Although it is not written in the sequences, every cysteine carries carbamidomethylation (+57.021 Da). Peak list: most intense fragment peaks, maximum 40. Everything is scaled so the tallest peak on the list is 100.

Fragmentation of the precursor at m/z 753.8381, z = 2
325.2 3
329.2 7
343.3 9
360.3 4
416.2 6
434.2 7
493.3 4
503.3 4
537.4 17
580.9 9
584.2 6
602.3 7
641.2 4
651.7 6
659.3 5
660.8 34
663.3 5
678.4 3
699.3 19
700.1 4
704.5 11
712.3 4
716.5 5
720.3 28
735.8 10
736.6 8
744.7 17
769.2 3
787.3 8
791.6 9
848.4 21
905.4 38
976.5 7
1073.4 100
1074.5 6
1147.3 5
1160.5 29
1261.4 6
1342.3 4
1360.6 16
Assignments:
- 360.3: y3
- 663.3: y5
- 720.3: y6
- 791.6: y7
- 848.4: y8
- 905.4: y9
- 976.5: y10
- 1073.4: y11
- 537.4: y11++
- 1160.5: y12
- 580.9: y12++
- 660.8: y13++
- 704.5: y14++
- 434.2: b4
- 602.3: b6
- 659.3: b7
- 716.5: b8
- 787.3: b9
- 1261.4: b13
- 1360.6: b14
- 343.3: y3-NH3
- 651.7: y13-H2O++
- 329.2: b3-H2O
- 416.2: b4-H2O
- 584.2: b6-H2O
- 641.2: b7-H2O
- 699.3: b8-NH3
- 769.2: b9-H2O
- 744.7: parent-H2O++
- 1074.5: y11 13C
Call: VSCSPAGGAGCE(me)NVK
Probability correct: 90%
Next best: nothing close
Mods: methylation on E12; Chemical formula: C59H99N19O23S2; Mass error: +0.9 ppm; Intensity explained: 90%; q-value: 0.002; Protein match: galacturonan 1,4-alpha-galacturonidase (BN1708_010412, A0A0G4KR96); Protein positions: 388-402; Taxon: Verticillium longisporum; Order not fixed by the main ion series: C11-E12

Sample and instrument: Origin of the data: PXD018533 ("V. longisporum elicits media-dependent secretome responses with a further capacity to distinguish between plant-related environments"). Organism(s): Verticillium longisporum. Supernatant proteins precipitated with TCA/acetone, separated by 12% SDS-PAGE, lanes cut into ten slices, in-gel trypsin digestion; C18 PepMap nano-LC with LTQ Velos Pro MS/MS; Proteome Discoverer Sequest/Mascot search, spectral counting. Recorded for this sample: strain: Vl43; material: culture supernatant (exoproteome); medium: simulated xylem medium; time: 4 days in test medium after 4 days pre-culture. Protein digestion was performed with trypsin. Fragmentation: CID; instrument: LTQ Orbitrap Velos. MS2 resolution: low (0.5 m/z tolerance).